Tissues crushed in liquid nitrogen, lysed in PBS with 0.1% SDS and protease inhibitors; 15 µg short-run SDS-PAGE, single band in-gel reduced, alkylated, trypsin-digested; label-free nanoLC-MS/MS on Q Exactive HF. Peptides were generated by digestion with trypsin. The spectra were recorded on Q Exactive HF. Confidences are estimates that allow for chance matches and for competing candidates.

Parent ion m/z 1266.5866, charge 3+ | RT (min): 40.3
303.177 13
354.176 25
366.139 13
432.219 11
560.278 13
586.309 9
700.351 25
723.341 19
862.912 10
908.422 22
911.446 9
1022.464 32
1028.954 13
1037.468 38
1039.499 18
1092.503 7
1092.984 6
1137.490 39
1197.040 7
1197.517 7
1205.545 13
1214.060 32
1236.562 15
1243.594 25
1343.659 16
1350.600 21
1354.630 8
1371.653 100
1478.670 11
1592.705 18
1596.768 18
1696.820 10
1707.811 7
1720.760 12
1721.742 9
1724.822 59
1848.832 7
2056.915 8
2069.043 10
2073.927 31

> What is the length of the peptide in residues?
Residue count: 32.

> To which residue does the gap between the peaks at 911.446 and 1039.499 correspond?
Difference 128.053, in line with glutamine (Q) (residue mass 128.059).

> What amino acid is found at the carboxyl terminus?
Arginine, i.e. R.

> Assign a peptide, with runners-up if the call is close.
#1 GRPFQNPNQGFQPQQPQQQNQNVDNGQYQEQR, secure

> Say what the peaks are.
y2	303.177
y3	432.219
y4	560.278
y5	723.341
y7	908.422
y8	1022.464
y9	1137.490
y10	1236.562
y11	1350.600
y12	1478.670
y13	1592.705
y14	1720.760
y15	1848.832
y17	2073.927
y17^2	1037.468
y20^2	1214.060
b5	586.309
b6	700.351
b8	911.446
b9	1039.499
b11	1243.594
b12	1371.653
b14	1596.768
b15	1724.822
b15^2	862.912
y17-NH3	2056.915
y17-NH3^2	1028.954
y18-NH3^2	1092.984
y20-NH3^2	1205.545
b12-NH3	1354.630
b15-NH3	1707.811
a12	1343.659
a15	1696.820
internal-QPQ	354.176

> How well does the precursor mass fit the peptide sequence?
Referenced to the computed m/z of 1266.5886, the error is -1.6 ppm.

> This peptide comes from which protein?
Uncharacterized protein (100113621, A0A7M6ULZ9), residues 23 to 54.